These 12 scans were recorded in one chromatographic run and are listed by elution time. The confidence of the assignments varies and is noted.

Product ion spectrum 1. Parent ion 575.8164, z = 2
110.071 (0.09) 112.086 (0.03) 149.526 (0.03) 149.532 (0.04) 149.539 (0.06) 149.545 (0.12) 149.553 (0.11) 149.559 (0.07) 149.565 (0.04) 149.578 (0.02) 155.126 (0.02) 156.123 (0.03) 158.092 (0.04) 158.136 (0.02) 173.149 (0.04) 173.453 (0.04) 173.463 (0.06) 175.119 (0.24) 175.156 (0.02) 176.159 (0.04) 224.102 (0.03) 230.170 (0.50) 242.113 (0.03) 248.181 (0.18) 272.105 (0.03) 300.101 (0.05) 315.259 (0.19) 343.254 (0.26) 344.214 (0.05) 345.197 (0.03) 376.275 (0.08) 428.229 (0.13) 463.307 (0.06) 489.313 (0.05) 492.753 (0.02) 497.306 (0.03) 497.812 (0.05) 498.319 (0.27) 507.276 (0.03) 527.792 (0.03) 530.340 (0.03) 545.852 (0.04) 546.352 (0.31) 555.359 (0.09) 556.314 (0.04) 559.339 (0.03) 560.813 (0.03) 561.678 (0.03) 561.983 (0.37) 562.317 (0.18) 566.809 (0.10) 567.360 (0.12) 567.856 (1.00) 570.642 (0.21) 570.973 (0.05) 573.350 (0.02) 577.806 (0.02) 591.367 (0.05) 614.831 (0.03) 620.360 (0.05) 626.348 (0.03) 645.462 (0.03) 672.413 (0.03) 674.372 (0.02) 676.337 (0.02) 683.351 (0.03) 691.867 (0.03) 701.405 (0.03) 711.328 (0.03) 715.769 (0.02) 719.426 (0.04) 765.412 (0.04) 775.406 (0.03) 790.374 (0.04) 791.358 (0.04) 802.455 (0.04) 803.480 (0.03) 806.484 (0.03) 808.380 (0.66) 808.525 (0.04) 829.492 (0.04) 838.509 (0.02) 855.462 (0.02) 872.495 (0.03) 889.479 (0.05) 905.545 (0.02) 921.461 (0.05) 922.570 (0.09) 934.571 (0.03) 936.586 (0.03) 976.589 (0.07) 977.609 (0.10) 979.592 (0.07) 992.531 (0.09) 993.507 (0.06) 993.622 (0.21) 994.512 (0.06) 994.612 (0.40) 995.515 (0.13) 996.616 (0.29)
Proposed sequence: [TMT6plex]-LPSSSTSSR (prob. 0.80)
Peak assignments: 112.086 imm. R-NH3; 158.092 y1-NH3; 175.119 y1; 230.170 whole tag; 315.259 a1; 343.254 b1; 566.809 parent-H2O²⁺; 701.405 b5; 711.328 y7; 790.374 y8-H2O; 791.358 y8-NH3; 802.455 b6; 808.380 y8; 889.479 b7

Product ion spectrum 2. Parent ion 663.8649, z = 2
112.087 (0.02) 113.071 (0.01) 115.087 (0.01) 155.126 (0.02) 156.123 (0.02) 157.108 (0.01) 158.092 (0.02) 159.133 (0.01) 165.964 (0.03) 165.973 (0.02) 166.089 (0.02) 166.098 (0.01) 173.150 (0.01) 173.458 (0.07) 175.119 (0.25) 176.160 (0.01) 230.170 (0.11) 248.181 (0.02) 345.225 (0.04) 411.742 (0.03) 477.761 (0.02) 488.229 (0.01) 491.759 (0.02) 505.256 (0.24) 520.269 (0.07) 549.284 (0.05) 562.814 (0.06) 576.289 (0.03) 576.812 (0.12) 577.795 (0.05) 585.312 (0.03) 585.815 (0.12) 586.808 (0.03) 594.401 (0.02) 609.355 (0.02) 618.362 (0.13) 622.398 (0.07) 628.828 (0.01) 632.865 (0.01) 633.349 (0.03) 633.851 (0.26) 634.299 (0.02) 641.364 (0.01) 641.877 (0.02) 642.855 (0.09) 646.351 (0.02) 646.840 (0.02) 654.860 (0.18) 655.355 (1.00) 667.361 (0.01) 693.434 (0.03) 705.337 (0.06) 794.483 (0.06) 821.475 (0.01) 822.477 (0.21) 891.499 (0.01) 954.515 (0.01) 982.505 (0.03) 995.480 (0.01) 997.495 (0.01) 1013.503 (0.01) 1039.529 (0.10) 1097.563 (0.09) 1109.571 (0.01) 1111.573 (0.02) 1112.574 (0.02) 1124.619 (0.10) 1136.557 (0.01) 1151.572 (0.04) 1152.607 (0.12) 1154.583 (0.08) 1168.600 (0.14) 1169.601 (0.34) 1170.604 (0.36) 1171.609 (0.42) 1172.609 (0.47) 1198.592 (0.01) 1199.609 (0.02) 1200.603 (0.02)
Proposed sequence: no reliable match

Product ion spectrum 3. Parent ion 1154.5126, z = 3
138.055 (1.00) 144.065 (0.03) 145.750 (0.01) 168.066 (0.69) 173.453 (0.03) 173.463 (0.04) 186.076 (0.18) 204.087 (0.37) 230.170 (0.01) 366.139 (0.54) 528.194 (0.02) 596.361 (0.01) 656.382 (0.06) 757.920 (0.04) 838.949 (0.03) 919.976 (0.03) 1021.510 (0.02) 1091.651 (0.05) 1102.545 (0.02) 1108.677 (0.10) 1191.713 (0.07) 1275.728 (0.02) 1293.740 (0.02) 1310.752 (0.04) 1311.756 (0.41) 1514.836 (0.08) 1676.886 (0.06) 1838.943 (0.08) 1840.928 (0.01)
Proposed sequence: unidentified

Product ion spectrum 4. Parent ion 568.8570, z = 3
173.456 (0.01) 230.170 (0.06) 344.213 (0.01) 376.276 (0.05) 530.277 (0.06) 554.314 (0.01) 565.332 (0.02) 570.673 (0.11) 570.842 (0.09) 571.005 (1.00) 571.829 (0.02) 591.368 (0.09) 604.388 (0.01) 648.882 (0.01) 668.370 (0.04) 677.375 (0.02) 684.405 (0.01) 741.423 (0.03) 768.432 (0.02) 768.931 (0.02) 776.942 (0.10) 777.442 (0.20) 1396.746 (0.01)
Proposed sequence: no reliable match

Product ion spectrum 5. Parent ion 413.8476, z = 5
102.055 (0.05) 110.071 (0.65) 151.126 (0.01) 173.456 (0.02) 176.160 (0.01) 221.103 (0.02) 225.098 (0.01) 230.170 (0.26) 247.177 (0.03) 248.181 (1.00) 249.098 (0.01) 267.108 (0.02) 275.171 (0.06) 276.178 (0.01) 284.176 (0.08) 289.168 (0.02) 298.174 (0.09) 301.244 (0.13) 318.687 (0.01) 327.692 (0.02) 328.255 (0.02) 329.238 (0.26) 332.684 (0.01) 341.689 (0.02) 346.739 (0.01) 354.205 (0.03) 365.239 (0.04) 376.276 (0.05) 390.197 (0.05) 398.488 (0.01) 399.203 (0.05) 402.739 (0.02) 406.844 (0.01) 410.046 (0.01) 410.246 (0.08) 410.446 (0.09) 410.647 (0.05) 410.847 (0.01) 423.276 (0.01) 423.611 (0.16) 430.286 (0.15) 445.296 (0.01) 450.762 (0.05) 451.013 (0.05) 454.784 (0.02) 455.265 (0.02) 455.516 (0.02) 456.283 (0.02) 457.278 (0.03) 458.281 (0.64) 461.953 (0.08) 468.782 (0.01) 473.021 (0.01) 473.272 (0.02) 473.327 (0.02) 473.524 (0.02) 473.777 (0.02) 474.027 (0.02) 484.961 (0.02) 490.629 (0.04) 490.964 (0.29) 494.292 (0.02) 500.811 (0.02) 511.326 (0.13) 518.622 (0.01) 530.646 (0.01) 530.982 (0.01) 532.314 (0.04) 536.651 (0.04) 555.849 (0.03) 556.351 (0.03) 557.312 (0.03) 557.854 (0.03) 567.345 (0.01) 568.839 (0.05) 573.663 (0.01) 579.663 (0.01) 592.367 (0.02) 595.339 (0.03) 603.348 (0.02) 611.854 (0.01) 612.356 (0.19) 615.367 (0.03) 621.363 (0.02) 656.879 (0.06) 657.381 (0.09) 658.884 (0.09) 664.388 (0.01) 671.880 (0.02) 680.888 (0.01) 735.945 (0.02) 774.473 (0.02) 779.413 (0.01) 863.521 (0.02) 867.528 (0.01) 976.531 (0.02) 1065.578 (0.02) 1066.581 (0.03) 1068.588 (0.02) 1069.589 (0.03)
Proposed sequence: not identified

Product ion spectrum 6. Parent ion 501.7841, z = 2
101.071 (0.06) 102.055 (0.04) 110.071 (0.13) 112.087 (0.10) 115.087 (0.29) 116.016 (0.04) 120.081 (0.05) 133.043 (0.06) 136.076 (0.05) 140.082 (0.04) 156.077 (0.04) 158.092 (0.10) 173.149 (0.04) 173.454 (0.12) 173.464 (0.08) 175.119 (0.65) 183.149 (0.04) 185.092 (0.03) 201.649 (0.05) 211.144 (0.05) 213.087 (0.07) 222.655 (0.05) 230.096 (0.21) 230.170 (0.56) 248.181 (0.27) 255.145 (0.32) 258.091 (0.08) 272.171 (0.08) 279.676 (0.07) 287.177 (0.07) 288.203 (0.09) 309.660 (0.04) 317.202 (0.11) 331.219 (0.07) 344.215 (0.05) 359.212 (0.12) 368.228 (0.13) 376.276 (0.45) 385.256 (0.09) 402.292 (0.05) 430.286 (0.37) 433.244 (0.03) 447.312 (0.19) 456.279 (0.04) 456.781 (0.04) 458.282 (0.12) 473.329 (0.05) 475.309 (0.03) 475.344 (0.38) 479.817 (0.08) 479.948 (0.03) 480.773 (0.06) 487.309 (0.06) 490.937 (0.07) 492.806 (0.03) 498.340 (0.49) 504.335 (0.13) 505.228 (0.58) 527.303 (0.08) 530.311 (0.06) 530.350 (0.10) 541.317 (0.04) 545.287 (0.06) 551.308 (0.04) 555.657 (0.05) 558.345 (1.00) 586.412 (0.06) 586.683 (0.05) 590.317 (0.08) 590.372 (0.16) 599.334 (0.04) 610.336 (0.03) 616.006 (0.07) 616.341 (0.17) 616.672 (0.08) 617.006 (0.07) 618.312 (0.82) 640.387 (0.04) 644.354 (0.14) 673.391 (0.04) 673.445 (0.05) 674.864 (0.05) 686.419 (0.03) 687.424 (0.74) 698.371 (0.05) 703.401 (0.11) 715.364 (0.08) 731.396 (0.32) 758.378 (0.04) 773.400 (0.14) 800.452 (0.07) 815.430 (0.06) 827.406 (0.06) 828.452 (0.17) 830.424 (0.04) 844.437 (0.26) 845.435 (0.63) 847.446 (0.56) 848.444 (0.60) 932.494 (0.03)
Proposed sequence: unknown

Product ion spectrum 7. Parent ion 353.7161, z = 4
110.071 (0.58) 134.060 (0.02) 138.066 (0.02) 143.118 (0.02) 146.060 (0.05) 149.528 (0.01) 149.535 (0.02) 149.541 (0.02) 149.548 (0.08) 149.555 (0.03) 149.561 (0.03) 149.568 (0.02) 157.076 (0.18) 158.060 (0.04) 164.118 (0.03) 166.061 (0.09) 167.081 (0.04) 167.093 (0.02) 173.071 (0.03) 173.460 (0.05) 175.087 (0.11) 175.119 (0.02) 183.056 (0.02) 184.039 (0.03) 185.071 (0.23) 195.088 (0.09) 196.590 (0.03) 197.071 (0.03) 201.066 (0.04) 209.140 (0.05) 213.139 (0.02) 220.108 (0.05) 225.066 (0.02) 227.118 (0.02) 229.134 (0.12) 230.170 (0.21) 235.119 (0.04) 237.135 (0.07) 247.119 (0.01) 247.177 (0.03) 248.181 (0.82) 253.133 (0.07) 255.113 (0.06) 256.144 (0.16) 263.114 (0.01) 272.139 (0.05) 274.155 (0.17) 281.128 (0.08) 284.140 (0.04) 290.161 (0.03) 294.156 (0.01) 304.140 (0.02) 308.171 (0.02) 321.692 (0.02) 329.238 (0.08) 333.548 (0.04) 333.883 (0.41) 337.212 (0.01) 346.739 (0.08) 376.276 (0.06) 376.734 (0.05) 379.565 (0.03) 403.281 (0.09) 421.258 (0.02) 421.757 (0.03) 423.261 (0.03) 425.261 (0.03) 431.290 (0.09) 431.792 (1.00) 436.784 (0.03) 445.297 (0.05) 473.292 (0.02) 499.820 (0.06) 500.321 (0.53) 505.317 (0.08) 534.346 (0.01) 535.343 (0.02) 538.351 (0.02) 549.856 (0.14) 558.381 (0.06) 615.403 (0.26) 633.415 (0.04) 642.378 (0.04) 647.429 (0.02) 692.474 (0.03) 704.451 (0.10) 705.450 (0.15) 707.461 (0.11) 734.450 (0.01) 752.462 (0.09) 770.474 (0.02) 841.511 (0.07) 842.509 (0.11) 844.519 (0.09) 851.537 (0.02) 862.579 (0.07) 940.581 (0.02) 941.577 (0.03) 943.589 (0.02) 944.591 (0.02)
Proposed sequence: no reliable match

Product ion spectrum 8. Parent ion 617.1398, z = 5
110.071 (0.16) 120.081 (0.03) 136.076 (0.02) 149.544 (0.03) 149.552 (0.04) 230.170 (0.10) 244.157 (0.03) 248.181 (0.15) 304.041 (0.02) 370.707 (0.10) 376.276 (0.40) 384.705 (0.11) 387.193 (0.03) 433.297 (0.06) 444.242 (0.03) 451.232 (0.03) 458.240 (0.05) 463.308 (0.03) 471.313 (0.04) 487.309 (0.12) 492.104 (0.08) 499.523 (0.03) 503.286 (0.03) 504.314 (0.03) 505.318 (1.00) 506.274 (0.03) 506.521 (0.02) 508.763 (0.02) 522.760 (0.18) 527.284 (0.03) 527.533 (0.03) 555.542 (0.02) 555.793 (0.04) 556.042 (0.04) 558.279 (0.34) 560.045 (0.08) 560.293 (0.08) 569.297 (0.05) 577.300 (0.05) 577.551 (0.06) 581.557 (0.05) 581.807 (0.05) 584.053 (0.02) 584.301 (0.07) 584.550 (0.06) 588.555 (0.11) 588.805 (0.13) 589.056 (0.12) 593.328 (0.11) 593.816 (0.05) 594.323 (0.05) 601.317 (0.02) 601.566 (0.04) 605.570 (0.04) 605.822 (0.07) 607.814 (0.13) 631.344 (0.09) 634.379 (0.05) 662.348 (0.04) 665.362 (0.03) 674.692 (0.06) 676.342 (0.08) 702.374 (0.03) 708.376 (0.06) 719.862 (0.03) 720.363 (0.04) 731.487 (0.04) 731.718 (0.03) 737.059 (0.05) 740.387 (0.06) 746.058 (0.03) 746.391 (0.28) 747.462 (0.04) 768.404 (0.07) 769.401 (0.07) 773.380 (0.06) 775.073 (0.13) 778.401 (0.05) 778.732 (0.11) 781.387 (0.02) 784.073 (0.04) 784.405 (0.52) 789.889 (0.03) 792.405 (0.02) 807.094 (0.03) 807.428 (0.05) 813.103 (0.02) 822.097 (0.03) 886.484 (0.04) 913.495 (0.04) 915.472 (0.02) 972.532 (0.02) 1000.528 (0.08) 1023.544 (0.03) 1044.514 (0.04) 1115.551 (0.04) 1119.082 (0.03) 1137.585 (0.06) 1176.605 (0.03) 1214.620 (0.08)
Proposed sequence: not identified

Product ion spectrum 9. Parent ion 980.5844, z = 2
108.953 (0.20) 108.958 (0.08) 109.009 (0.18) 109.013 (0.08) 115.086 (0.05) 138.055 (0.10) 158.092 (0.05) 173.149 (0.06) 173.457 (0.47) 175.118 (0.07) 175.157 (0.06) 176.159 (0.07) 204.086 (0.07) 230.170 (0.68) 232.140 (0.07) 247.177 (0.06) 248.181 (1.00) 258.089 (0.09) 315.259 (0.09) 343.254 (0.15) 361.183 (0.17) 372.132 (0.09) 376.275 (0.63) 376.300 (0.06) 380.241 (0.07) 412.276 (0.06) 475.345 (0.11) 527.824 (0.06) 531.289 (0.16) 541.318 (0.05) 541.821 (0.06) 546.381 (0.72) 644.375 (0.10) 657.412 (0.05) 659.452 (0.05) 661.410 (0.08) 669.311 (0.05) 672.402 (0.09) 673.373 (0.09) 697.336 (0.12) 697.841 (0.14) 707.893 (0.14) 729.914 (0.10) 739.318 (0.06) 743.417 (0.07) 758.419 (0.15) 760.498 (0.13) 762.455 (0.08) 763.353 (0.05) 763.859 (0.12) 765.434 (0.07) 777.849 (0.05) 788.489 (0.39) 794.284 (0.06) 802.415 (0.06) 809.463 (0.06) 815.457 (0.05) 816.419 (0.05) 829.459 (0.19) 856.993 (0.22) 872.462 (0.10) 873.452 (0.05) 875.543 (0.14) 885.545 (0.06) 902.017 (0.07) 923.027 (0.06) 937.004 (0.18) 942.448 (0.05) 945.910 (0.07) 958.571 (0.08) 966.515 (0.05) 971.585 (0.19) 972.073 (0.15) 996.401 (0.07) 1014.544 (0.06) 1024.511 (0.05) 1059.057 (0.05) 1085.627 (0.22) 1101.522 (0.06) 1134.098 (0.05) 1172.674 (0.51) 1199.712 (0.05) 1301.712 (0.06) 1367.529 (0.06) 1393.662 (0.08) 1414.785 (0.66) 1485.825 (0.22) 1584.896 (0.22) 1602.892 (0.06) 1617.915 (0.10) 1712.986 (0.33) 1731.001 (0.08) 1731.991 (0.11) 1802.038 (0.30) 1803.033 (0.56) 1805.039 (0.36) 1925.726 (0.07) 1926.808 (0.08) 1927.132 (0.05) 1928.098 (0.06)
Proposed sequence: none found

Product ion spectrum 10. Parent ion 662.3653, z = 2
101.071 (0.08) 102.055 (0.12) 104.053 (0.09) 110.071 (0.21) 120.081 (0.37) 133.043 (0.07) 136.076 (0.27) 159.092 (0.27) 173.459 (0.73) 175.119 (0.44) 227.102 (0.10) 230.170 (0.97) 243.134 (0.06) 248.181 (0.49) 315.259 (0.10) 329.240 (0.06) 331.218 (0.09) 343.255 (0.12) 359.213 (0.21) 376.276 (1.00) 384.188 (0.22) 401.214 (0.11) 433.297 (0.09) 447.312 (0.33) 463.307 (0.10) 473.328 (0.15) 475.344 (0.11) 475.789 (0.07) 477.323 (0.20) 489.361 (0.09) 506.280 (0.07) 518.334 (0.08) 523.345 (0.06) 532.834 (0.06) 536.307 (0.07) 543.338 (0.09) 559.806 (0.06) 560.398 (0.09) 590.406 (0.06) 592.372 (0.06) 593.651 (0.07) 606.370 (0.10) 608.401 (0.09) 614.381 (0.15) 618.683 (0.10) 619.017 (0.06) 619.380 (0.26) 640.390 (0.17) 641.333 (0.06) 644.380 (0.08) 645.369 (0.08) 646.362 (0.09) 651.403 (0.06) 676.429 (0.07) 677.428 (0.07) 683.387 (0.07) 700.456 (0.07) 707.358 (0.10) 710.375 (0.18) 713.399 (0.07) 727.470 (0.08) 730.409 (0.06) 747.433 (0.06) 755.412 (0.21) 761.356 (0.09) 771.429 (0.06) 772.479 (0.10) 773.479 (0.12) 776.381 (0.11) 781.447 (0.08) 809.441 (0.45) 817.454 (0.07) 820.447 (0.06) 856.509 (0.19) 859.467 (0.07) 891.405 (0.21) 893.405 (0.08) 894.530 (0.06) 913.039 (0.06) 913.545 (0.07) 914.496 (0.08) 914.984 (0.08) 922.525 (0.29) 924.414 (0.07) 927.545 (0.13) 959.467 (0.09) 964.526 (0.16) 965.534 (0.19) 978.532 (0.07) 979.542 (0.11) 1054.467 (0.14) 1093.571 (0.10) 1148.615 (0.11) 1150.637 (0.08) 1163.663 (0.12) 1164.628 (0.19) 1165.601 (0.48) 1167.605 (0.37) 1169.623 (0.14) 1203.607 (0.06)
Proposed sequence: unassigned

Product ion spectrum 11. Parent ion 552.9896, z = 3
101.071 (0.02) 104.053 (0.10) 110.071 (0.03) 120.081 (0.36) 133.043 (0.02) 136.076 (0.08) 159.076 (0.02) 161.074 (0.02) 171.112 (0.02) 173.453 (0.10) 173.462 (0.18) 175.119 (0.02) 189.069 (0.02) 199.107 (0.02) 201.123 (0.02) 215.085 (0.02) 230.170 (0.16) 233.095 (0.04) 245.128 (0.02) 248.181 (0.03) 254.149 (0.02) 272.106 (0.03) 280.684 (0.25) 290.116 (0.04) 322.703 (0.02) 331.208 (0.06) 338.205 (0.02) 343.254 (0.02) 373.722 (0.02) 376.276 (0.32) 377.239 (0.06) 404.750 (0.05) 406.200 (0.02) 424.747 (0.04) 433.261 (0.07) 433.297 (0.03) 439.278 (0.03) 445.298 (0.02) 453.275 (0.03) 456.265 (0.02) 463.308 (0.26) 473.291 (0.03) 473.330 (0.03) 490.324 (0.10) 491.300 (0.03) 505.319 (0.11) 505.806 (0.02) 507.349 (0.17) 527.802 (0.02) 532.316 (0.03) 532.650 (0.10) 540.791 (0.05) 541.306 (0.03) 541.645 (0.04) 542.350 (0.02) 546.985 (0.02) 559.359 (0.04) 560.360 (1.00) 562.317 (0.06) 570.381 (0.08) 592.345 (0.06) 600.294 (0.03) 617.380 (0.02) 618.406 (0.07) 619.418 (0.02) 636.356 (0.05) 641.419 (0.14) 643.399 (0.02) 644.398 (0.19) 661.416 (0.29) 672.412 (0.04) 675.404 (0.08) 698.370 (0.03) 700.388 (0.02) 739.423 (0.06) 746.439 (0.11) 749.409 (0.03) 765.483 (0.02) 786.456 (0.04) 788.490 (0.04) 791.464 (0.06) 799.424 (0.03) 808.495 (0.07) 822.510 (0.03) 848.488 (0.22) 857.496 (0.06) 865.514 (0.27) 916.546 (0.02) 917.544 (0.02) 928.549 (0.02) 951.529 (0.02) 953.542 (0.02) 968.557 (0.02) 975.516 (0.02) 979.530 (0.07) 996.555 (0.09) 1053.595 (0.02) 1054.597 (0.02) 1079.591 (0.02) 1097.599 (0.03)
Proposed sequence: no reliable match

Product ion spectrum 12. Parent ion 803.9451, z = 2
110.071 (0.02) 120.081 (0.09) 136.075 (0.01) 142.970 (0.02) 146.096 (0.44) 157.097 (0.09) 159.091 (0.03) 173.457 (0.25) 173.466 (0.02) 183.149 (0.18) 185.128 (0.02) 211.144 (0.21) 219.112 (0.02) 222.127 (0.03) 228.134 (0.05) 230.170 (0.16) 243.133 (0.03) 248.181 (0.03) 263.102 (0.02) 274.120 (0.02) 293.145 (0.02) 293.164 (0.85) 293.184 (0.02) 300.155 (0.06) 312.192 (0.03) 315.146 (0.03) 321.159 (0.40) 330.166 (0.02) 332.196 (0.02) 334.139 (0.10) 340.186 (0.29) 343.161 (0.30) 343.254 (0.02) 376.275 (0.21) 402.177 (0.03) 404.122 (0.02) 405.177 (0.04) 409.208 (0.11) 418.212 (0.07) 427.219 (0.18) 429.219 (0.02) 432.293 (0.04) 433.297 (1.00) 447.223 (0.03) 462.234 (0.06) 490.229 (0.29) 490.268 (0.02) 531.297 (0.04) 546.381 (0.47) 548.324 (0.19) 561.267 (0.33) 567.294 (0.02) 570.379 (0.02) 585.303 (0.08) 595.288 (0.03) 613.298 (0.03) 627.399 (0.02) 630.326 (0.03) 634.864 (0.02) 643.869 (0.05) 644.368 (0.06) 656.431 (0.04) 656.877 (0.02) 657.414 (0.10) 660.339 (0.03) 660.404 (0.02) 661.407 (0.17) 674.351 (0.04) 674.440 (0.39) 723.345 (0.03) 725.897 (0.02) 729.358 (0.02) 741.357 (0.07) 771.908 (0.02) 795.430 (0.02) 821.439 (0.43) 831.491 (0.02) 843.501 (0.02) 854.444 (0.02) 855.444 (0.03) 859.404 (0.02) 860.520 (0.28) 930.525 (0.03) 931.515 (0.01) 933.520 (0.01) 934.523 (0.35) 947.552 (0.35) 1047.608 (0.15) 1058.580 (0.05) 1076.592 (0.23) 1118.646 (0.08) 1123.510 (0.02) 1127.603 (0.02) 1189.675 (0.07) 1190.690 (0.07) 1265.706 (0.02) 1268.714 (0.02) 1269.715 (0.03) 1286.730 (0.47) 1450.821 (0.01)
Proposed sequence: not identified

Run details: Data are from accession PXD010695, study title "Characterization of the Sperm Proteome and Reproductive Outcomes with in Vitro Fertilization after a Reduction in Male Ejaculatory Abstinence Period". The material is from Homo sapiens. The study asks why semen from a short ejaculatory abstinence gives better sperm quality and IVF outcomes. Normal men gave a semen sample after 3–7 days of abstinence and a second one after 1–3 hours, and sperm proteomes and protein lysine modifications were compared between the two abstinence periods. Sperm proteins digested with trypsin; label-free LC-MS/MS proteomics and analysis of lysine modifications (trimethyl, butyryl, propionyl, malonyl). Sample details: material: sperm from semen; clinical group: normal. Digestion enzyme: trypsin. Spectra from Orbitrap Fusion, fragmentation method HCD.